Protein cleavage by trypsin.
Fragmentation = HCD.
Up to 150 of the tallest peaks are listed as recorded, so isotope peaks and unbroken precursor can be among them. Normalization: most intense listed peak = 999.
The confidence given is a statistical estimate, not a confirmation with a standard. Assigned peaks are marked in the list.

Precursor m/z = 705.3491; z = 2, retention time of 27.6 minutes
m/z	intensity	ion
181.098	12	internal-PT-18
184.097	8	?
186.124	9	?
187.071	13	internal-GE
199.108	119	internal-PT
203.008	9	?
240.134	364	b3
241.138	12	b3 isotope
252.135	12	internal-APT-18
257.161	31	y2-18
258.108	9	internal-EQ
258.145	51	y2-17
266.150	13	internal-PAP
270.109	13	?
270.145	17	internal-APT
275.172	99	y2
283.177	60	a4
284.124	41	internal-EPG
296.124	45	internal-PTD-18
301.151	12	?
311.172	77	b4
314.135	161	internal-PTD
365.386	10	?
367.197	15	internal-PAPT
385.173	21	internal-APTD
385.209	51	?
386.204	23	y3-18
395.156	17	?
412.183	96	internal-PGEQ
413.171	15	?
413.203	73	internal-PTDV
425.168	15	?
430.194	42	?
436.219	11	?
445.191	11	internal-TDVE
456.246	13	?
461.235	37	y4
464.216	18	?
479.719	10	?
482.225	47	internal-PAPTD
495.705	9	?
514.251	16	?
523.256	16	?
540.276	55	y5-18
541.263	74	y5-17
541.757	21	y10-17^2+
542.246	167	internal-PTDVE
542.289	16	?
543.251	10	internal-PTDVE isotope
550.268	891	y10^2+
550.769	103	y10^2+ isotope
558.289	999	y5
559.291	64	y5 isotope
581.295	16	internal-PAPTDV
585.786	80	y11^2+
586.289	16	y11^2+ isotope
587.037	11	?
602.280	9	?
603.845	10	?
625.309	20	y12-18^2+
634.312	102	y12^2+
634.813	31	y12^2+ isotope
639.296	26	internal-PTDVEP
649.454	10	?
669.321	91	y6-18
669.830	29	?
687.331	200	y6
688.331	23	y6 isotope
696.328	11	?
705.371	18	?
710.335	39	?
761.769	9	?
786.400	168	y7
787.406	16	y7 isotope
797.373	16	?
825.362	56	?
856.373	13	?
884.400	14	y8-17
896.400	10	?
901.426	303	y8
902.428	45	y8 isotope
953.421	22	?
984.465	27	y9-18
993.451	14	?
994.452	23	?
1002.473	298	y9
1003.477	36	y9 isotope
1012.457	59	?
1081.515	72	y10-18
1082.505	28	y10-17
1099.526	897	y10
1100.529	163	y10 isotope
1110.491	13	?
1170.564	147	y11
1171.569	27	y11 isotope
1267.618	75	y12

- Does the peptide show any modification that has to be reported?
  No modification to report.

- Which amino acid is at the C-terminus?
  K = lysine.

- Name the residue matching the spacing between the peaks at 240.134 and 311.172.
  Subtraction gives 71.038, which matches the residue mass of alanine (A) (71.037).

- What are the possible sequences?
  AAPAPTDVEPGEQK
Confidence: firm, 99%
Runners-up: nothing close

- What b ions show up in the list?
  b3 and b4.